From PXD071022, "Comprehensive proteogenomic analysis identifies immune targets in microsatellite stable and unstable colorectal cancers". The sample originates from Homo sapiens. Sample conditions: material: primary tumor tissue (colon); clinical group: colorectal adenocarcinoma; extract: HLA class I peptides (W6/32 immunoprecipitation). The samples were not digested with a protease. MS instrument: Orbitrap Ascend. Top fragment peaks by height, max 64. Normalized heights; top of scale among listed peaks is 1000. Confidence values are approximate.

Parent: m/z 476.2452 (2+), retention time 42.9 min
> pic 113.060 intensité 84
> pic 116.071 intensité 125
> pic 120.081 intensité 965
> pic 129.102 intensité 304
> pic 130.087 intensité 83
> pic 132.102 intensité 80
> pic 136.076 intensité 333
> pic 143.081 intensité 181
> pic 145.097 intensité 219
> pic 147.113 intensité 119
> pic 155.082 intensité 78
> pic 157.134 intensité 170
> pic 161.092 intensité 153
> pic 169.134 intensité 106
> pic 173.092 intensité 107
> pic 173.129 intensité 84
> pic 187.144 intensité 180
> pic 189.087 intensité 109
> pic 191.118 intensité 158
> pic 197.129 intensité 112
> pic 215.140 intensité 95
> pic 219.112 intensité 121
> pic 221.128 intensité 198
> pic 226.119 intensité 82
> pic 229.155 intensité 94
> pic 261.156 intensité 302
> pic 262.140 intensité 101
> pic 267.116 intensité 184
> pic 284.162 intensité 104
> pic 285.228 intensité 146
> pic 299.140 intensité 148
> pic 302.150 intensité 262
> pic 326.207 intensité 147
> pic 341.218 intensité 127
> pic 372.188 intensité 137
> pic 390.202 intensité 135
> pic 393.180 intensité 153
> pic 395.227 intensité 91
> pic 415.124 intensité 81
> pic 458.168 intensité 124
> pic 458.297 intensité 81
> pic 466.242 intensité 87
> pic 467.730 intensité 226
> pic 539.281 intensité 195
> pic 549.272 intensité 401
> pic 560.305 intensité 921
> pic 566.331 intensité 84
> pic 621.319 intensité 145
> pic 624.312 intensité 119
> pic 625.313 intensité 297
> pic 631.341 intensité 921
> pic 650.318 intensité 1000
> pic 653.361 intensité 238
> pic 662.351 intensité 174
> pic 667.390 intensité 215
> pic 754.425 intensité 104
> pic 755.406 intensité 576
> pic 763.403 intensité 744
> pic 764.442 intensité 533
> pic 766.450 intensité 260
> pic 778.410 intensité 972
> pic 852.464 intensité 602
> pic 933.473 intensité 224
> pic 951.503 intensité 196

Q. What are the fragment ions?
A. 147.113 y1, 262.140 y2, 393.180 y3, 549.272 y5, 650.318 y6, 763.403 y7, 189.087 b2, 129.102 y1-H2O, 130.087 y1-NH3, 284.162 b3-H2O, 161.092 a2, 467.730 prec-NH3++

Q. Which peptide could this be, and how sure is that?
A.
#1 STITGVMDK: 0.99
Probably co-isolated: ATFAGIENK, 2+, precursor 475.75. Ions: 173.092 b2, 261.156 y2, 390.202 y3, 560.305 y5, 631.341 y6, 778.410 y7